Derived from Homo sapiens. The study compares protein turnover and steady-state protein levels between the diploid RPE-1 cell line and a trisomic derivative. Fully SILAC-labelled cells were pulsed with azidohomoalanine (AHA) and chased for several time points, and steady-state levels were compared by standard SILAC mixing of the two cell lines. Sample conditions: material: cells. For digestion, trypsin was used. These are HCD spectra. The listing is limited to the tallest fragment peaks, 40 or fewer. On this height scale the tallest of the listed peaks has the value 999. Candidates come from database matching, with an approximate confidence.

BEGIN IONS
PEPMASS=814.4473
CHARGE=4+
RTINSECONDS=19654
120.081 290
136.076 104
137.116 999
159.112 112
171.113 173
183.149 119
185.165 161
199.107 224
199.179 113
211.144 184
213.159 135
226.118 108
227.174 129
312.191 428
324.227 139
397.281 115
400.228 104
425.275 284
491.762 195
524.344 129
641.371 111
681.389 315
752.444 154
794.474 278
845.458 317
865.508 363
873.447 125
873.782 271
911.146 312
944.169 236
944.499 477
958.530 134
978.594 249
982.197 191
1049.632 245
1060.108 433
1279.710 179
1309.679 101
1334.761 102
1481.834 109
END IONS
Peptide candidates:
- TPLLVLDDVELMPRPLLDELHGFLQPQR | good, 90%
Mods: none; Chemical formula: C148H240N38O42S; Calculated mass: 3253.7533 Da; Precursor error: +2.1 ppm; Cleavages seen: 11 of 27; Precursor neutral mass: 3253.760 Da; Residues the ladder does not order: T1-P2, D8-M12, P13-L20, G22-F23, L24-Q25, P26-R28
Explained peaks:
120.081,imm F
171.113,a2
199.107,b2
312.191,b3
324.227,internal-PLL
397.281,a4
400.228,y3
425.275,b4
491.762,y8²⁺
524.344,b5
641.371,y5
752.444,b7
845.458,y7
873.447,y22³⁺
873.782,y22³⁺ iso1
911.146,y23³⁺
944.169,y24³⁺
944.499,y24³⁺ iso1
958.530,y16²⁺
1309.679,y22²⁺